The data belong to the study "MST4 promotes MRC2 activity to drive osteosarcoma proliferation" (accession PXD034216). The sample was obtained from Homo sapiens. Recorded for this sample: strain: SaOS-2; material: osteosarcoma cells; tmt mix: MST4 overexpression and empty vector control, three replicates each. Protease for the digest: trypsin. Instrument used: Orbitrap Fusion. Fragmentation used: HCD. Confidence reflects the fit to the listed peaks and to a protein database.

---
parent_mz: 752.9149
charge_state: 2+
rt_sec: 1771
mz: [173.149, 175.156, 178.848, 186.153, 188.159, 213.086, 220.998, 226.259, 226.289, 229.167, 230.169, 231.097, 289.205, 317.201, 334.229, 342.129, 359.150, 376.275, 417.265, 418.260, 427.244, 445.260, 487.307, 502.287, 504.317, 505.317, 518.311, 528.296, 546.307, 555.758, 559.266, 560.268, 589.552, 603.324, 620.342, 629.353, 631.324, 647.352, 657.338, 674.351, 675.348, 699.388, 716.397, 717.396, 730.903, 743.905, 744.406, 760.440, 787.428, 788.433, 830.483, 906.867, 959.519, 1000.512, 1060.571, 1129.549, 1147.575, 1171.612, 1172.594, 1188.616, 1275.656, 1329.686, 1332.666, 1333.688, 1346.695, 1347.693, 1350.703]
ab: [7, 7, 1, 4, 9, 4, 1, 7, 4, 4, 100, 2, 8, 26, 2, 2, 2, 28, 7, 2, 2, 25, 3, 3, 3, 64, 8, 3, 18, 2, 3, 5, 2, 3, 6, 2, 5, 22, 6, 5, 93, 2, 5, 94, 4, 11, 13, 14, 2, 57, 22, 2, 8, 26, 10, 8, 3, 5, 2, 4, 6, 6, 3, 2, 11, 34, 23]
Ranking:
1. (tmt)-SQTELPDEK(tmt) [0.99]
Formula: C59[13C]8H111N13[15N]2O23
Theoretical neutral mass: 1503.8186 Da
Matched intensity: 78%
Bond coverage: 8 of 8
Organism: Homo sapiens
Observed mass: 1503.815 Da
Fragment matches:
* 213.086 = int. PD
* 230.169 = cleaved tag
* 231.097 = int. TE
* 289.205 = a(1)
* 317.201 = b(1)
* 342.129 = int. PDE
* 376.275 = y(1)
* 417.265 = a(2)
* 445.260 = b(2)
* 487.307 = y(2)-H2O
* 505.317 = y(2)
* 518.311 = a(3)
* 528.296 = b(3)-H2O
* 546.307 = b(3)
* 620.342 = y(3)
* 647.352 = a(4)
* 657.338 = b(4)-H2O
* 675.348 = b(4)
* 699.388 = y(4)-H2O
* 717.396 = y(4)
* 743.905 = p-H2O^2
* 744.406 = p-NH3^2
* 760.440 = a(5)
* 788.433 = b(5)
* 830.483 = y(5)
* 959.519 = y(6)
* 1000.512 = b(7)
* 1060.571 = y(7)
* 1129.549 = b(8)